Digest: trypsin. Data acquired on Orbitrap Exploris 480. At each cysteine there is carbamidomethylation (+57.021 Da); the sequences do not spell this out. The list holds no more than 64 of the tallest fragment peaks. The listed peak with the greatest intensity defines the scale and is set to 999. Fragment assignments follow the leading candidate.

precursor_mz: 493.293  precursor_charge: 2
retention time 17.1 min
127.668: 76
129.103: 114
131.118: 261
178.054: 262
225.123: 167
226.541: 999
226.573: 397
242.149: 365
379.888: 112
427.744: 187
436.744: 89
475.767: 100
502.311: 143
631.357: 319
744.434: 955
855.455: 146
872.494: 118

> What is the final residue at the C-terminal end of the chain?
R, arginine.

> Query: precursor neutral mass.
Mass (neutral) 984.571 Da, computed as (m/z − 1.00728) × 2.

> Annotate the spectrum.
  225.123 b2-NH3
  242.149 b2
  427.744 y7-H2O(2+)
  436.744 y7(2+)
  502.311 y4
  631.357 y5
  744.434 y6
  855.455 y7-NH3
  872.494 y7

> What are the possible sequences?
LQLEAQKR, confident

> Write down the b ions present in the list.
b2.